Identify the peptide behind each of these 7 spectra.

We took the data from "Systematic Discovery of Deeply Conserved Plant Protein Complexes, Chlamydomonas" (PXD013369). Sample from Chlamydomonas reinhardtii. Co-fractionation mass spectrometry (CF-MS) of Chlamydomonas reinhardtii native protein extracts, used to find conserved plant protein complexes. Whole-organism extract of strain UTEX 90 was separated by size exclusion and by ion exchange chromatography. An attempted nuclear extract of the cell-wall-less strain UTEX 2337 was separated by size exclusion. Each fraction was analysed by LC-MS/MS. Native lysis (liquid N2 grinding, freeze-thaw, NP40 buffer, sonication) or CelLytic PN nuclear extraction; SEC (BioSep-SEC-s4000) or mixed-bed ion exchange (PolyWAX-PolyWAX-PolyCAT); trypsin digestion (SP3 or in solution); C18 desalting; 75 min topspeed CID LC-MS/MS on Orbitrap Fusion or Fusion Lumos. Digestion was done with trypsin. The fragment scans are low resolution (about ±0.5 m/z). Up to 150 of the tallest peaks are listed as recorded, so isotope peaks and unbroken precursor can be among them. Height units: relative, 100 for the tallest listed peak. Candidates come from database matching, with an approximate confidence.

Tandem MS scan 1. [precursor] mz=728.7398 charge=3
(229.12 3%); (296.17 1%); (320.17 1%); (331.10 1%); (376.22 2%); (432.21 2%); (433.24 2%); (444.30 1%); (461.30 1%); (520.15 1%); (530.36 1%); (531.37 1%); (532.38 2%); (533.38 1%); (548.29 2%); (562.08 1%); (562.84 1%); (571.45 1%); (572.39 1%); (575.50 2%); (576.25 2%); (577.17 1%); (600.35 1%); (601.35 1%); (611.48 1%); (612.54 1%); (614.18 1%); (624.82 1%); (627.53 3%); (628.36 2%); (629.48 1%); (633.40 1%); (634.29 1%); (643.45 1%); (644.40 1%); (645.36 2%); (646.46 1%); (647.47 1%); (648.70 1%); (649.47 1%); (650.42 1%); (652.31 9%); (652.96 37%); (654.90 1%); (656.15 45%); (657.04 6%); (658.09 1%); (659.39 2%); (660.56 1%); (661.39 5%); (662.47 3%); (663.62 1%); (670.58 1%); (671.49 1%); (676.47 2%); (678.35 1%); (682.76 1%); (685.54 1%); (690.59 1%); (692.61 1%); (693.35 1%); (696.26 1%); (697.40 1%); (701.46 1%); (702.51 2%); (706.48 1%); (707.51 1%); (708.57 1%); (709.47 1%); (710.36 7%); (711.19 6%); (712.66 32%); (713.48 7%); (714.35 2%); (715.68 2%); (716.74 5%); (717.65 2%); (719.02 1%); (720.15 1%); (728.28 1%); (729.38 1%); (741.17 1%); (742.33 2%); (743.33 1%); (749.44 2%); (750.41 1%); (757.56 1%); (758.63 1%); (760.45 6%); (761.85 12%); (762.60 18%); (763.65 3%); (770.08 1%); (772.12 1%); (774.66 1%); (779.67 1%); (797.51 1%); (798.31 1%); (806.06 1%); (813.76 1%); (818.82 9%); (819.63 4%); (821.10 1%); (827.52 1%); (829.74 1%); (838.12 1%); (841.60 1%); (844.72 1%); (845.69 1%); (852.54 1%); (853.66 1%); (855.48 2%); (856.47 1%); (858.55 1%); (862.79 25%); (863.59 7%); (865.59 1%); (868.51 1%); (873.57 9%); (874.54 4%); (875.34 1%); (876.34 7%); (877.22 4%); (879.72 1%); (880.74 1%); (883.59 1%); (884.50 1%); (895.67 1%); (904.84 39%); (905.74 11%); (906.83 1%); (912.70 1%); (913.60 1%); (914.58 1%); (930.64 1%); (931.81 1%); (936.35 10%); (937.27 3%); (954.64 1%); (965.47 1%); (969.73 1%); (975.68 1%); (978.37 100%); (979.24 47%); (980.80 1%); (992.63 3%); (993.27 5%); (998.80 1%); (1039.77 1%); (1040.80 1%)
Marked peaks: [(627.53, "y12++"), (656.15, "y13++ +G"), (712.66, "y14++ +L"), (761.85, "y15++ +V"), (818.82, "y16++ +L"), (876.34, "y17++ +D"), (904.84, "y18++ +G"), (978.37, "y19++ +F"), (229.12, "b2 +DI"), (376.22, "b3 +F"), (661.39, "b6 +GDL"), (760.45, "b7 +V"), (873.57, "b8 +L"), (855.48, "b8-H2O"), (856.47, "b8-H2O 13C"), (874.54, "b8 13C")]
Possible sequences:
* DIFGDLVLGDVVVGLDGKPVR selected as M+1: highly likely

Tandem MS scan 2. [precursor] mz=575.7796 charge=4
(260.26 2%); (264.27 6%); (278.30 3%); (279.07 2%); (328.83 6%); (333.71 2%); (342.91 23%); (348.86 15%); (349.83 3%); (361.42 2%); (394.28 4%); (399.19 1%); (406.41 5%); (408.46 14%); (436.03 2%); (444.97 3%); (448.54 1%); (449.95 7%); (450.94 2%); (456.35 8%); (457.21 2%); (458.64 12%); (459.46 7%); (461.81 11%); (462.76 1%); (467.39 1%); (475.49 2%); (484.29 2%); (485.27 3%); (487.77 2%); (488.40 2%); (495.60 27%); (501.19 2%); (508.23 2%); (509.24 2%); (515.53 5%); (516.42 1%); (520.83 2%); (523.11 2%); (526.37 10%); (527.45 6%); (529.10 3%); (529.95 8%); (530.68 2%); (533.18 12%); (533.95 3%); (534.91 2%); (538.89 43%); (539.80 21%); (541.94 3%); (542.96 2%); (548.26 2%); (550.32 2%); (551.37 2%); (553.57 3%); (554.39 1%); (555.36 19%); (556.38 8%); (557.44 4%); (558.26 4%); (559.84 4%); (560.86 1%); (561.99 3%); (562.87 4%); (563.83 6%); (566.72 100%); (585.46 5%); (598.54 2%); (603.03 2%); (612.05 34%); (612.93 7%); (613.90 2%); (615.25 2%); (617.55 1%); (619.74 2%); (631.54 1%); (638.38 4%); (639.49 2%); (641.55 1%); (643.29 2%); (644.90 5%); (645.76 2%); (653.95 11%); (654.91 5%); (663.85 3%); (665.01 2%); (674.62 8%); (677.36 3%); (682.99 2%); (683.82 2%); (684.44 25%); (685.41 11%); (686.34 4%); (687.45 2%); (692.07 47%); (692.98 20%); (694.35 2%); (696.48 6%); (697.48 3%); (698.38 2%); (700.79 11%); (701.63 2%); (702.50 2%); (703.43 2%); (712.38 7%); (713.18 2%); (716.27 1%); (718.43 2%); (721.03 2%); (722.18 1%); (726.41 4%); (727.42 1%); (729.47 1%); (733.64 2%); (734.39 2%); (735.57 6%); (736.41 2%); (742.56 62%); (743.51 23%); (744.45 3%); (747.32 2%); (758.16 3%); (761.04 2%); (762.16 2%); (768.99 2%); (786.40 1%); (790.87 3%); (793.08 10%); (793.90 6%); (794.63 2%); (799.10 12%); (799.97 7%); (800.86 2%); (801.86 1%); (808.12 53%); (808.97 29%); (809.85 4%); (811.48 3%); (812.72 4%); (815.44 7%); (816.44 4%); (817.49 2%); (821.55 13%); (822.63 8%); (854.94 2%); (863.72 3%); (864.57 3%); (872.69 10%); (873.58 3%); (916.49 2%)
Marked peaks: [(526.37, "y4"), (696.48, "y6 +GI"), (348.86, "y6++"), (811.48, "y7 +D"), (612.05, "y10++ +FTY"), (692.07, "y11++ +C[+57.0215]"), (461.81, "y11+++"), (742.56, "y12++ +T"), (495.60, "y12+++"), (808.12, "y13++ +M"), (872.69, "y14++ +E"), (456.35, "b4"), (555.36, "b5 +V"), (684.44, "b6 +E"), (342.91, "b6++"), (815.44, "b7 +M"), (916.49, "b8 +T"), (458.64, "b8++"), (799.10, "y13-H2O++"), (793.08, "b13-H2O++"), (821.55, "b14-H2O++"), (408.46, "b7++ or y10+++"), (457.21, "b4 13C"), (556.38, "b5 13C"), (685.41, "b6 13C"), (697.48, "y6 13C"), (816.44, "b7 13C")]
Possible sequences:
* IRADVEMTC[+57.0215]FTYDGIEHIK selected as M+2: almost certain

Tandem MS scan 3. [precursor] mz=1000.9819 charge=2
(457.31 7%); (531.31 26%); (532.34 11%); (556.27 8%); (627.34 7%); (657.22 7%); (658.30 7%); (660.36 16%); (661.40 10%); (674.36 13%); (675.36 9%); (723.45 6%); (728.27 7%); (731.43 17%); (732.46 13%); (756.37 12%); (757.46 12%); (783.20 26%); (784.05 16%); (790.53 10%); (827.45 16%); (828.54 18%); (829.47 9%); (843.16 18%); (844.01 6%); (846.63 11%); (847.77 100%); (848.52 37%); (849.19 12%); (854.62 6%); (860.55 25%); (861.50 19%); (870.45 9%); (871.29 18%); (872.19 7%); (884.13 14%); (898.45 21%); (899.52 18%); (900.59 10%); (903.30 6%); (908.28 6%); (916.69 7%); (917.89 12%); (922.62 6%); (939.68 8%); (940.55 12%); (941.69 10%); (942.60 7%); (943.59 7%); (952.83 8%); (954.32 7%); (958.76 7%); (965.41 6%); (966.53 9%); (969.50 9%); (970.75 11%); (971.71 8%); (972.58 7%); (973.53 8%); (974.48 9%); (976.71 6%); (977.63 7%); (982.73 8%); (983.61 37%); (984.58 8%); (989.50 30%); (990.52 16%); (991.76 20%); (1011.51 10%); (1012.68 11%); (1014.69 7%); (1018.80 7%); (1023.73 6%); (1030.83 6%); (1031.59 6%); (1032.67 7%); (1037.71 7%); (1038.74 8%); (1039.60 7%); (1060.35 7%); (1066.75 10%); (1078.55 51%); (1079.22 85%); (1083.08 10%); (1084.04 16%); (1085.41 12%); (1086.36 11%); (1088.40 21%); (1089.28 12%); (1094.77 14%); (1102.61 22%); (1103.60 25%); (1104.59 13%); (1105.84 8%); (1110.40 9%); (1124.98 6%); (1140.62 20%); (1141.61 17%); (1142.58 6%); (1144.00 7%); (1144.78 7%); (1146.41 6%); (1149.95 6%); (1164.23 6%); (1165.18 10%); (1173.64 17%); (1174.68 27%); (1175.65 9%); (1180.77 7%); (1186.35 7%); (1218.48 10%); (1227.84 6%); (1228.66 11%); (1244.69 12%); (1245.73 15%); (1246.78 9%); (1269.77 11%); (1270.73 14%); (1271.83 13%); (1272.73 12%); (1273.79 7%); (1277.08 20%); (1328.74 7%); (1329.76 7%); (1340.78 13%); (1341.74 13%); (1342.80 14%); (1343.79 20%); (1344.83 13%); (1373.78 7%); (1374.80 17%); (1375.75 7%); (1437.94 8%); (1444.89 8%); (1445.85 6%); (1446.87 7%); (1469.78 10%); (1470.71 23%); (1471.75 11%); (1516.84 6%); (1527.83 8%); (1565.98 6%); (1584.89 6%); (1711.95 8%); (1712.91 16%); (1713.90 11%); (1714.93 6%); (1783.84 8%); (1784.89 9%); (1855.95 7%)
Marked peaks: [(531.31, "y7"), (660.36, "y8 +E"), (731.43, "y9 +A"), (860.55, "y10 +E"), (989.50, "y11 +E"), (1102.61, "y12 +L"), (1173.64, "y13 +A"), (1244.69, "y14 +A"), (1373.78, "y15 +E"), (1444.89, "y16 +A"), (556.27, "b7"), (627.34, "b8 +A"), (756.37, "b9 +E"), (827.45, "b10 +A"), (898.45, "b11 +A"), (1011.51, "b12 +L"), (1140.62, "b13 +E"), (1269.77, "b14 +E"), (1340.78, "b15 +A"), (1469.78, "b16 +E"), (1711.95, "b20"), (983.61, "a12"), (991.76, "p-H2O++"), (532.34, "y7 13C"), (990.52, "y11 13C"), (1141.61, "b13 13C"), (1341.74, "b15 13C"), (1445.85, "y16 13C")]
Possible sequences:
* AAAEAAAAEAALEEAEGGGAAAK selected as M+1: almost certain

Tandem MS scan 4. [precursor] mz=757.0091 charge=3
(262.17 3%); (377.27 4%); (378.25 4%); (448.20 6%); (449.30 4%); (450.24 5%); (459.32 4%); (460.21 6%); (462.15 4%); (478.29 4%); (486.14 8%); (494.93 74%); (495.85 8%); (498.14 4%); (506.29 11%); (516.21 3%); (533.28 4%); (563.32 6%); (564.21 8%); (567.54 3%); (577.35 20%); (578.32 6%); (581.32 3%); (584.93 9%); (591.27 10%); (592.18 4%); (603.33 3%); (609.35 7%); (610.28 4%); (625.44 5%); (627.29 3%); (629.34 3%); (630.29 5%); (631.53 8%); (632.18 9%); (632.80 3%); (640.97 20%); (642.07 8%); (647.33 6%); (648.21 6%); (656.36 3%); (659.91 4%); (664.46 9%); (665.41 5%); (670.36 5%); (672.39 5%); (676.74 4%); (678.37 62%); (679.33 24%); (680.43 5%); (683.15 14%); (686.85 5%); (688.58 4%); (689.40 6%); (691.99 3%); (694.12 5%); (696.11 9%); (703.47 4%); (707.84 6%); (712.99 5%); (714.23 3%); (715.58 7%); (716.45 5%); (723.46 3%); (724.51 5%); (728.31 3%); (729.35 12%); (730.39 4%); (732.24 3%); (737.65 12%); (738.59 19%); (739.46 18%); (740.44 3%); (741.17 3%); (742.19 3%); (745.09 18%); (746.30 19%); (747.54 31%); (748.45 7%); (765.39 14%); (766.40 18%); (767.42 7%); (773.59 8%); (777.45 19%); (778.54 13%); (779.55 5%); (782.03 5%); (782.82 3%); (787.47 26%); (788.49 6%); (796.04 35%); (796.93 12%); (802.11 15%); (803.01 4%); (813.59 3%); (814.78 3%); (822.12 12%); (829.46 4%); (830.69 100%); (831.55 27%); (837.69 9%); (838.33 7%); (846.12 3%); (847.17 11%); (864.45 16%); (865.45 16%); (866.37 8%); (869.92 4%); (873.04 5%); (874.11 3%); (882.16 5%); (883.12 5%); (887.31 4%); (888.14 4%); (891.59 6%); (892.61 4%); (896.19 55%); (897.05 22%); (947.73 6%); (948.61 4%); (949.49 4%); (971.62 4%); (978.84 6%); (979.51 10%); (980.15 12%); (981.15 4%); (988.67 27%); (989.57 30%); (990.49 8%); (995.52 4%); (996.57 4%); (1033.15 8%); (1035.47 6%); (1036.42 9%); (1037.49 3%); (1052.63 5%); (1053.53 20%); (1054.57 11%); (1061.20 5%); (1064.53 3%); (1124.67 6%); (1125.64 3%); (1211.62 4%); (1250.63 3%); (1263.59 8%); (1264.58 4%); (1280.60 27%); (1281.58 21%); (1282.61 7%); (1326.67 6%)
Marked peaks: [(377.27, "y3 +TTR"), (506.29, "y4 +E"), (577.35, "y5 +A"), (678.37, "y6 +T"), (777.45, "y7 +V"), (891.59, "y8 +N"), (494.93, "y9++ +P"), (773.59, "y14++"), (802.11, "y15++ +G"), (830.69, "y16++ +G"), (896.19, "y17++ +M"), (478.29, "b4"), (609.35, "b5 +M"), (838.33, "b8 +GGD"), (1280.60, "b12"), (640.97, "b12++"), (746.30, "b14++ +PN"), (796.04, "b15++ +V"), (980.15, "y18-H2O++"), (460.21, "b4-H2O"), (591.27, "b5-H2O"), (578.32, "y5 13C"), (592.18, "b5-H2O 13C"), (610.28, "b5 13C"), (679.33, "y6 13C"), (892.61, "y8 13C"), (1281.58, "b12 13C")]
Possible sequences:
* FGSWMGGDRDGNPNVTAETTR selected as M+1: almost certain

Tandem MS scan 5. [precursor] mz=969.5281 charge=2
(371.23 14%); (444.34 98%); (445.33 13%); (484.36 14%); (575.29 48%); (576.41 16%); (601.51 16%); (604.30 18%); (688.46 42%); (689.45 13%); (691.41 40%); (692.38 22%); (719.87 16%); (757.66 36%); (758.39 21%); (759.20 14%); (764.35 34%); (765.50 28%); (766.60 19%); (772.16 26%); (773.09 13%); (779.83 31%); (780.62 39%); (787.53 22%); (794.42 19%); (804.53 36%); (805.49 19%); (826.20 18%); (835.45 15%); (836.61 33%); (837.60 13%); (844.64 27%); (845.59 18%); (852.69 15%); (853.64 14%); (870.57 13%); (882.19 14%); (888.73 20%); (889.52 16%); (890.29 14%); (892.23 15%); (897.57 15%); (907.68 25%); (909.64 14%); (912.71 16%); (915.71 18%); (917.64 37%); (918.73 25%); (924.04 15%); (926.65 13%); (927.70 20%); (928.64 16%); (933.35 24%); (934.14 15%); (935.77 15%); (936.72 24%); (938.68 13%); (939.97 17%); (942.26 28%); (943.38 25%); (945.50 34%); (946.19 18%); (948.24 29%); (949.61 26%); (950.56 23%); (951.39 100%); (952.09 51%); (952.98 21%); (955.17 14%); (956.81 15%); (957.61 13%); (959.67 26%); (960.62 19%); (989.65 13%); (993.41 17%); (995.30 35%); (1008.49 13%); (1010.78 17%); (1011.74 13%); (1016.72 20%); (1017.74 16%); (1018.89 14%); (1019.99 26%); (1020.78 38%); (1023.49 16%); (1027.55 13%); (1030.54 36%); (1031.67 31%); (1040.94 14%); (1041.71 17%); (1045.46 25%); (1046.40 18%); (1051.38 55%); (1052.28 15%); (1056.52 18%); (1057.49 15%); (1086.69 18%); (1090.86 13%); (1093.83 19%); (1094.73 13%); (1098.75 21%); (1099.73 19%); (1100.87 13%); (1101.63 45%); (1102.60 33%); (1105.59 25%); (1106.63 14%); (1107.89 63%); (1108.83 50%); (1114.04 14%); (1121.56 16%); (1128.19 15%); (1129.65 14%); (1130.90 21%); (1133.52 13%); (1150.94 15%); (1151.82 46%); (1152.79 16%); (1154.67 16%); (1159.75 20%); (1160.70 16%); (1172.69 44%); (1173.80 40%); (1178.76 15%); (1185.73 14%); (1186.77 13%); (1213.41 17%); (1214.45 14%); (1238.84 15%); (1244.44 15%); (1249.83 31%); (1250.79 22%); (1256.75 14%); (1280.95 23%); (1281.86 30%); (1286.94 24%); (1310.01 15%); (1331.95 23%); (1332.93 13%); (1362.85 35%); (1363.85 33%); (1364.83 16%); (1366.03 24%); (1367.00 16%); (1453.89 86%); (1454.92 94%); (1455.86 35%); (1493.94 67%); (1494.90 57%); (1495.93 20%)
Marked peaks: [(444.34, "y4"), (575.29, "y5 +M"), (688.46, "y6 +L"), (787.53, "y7 +V"), (844.64, "y8 +G"), (959.67, "y9 +D"), (1030.54, "y10 +A"), (1101.63, "y11 +A"), (1172.69, "y12 +A"), (1453.89, "y15 +PAL"), (371.23, "b3 +LQE"), (484.36, "b4 +L"), (765.50, "b7 +PAL"), (836.61, "b8 +A"), (907.68, "b9 +A"), (1249.83, "b13"), (1362.85, "b14 +L"), (1493.94, "b15 +M"), (1154.67, "y12-H2O"), (445.33, "y4 13C"), (576.41, "y5 13C"), (689.45, "y6 13C"), (837.60, "b8 13C"), (845.59, "y8 13C"), (1102.60, "y11 13C"), (1173.80, "y12 13C"), (1250.79, "b13 13C"), (1363.85, "b14 13C"), (1454.92, "y15 13C"), (1494.90, "b15 13C")]
Possible sequences:
* LQELPALAAADGVLMPATR selected as M+1: almost certain

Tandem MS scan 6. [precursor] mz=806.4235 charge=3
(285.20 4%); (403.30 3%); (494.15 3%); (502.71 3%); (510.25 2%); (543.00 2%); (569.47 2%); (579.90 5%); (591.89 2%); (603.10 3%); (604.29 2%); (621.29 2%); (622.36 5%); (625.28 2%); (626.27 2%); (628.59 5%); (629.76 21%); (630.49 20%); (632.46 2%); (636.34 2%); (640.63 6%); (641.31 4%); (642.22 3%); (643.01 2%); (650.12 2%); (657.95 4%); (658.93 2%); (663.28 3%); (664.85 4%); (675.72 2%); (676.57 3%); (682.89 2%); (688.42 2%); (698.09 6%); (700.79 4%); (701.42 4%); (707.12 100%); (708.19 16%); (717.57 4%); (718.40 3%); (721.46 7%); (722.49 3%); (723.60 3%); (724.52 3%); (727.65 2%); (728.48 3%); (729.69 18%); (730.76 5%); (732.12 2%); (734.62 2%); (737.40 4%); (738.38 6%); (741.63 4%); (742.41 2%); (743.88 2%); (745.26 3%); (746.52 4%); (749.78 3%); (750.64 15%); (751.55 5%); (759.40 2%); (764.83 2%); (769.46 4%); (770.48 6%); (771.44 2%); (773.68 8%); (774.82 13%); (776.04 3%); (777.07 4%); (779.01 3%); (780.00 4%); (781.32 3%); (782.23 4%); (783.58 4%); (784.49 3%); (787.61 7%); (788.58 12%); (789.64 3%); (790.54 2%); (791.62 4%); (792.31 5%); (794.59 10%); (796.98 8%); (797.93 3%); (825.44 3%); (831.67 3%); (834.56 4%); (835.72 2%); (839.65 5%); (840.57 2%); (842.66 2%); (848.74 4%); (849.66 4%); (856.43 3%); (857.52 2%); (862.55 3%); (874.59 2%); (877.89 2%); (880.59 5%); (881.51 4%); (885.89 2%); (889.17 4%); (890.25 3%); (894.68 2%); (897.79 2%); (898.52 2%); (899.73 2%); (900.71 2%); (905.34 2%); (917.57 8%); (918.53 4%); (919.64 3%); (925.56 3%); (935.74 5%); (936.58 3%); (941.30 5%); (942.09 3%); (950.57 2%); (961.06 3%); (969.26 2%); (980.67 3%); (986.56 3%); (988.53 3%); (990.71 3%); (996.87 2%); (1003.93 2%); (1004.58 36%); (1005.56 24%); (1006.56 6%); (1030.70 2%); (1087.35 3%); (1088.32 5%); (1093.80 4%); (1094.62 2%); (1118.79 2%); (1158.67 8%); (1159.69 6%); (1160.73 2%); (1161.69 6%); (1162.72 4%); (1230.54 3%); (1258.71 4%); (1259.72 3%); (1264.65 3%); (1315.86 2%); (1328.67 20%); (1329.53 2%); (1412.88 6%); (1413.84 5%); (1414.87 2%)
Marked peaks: [(622.36, "y5"), (721.46, "y6 +V"), (834.56, "y7 +I"), (1161.69, "y10 +PET"), (1258.71, "y11 +P"), (629.76, "y11++"), (1412.88, "y13 +PG"), (707.12, "y13++"), (750.64, "y14++ +S"), (770.48, "b8"), (1004.58, "b10 +FS"), (1158.67, "b12 +PG"), (722.49, "y6 13C"), (771.44, "b8 13C"), (835.72, "y7 13C"), (1159.69, "b12 13C"), (1162.72, "y10 13C"), (1259.72, "y11 13C"), (1413.84, "y13 13C")]
Possible sequences:
* KLTGGGQQFSPGPPETIVTNYPK selected as M+1: almost certain

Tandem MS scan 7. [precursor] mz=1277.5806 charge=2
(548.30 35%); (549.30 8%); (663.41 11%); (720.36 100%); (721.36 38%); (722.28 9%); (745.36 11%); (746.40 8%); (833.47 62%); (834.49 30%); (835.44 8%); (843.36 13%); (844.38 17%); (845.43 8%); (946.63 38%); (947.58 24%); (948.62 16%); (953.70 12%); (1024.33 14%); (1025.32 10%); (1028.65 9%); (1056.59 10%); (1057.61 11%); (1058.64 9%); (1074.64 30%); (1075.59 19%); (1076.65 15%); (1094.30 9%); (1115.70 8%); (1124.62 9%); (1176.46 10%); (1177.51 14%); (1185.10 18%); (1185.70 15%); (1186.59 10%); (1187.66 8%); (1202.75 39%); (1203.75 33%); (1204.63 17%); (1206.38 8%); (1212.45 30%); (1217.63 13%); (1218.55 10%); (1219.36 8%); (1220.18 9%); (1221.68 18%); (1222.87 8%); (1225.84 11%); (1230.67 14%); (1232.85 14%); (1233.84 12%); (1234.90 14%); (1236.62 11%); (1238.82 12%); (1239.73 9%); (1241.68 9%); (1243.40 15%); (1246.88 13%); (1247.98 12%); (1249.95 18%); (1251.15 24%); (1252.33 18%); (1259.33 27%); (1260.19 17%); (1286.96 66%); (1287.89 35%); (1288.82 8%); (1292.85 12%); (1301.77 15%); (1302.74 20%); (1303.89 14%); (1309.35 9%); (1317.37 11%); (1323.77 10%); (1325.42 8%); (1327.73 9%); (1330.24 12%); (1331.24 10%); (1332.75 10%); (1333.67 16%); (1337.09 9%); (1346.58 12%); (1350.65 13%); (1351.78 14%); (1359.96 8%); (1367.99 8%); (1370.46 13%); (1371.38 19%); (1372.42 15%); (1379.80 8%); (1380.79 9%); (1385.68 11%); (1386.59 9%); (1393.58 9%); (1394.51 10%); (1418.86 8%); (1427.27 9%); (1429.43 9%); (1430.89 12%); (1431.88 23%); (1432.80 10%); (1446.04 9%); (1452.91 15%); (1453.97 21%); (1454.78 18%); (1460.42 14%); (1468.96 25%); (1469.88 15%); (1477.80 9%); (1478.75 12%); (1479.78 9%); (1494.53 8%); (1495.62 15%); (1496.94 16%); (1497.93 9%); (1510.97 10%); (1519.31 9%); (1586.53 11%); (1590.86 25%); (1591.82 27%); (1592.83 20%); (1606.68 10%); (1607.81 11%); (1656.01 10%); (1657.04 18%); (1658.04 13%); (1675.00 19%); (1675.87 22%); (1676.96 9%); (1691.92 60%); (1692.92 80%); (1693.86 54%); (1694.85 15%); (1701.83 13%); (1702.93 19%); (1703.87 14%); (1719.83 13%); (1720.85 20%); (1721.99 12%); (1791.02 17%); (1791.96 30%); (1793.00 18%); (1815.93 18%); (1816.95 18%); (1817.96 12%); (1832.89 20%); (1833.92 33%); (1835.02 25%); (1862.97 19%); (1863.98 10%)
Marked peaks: [(548.30, "y4"), (663.41, "y5 +D"), (720.36, "y6 +G"), (833.47, "y7 +L"), (946.63, "y8 +L"), (1074.64, "y9 +Q"), (1202.75, "y10 +Q"), (1301.77, "y11 +V"), (1430.89, "y12 +E"), (1590.86, "y13 +C[+57.0215]"), (1691.92, "y14 +T"), (1791.02, "y15 +V"), (1350.65, "b13"), (1478.75, "b14 +Q"), (1606.68, "b15 +Q"), (1719.83, "b16 +L"), (1832.89, "b17 +L"), (1056.59, "y9-H2O"), (1057.61, "y9-NH3"), (1185.70, "y10-NH3"), (745.36, "b8-NH3"), (843.36, "b9-H2O"), (844.38, "b9-NH3"), (1333.67, "b13-NH3"), (1701.83, "b16-H2O"), (1815.93, "b17-NH3"), (549.30, "y4 13C"), (721.36, "y6 13C"), (834.49, "y7 13C"), (845.43, "b9-NH3 13C"), (947.58, "y8 13C"), (1058.64, "y9-NH3 13C"), (1075.59, "y9 13C"), (1186.59, "y10-NH3 13C"), (1203.75, "y10 13C"), (1479.78, "b14 13C"), (1591.82, "y13 13C"), (1607.81, "b15 13C"), (1816.95, "b17-NH3 13C")]
Possible sequences:
* NSAGTEMAVTC[+57.0215]EVQQLLGDNC[+57.0215]VR selected as M+2: highly likely
* NSAGTEMAVTC[+57.0215]EVQQ[+0.9840]LLGDNC[+57.0215]VR selected as M+1: less likely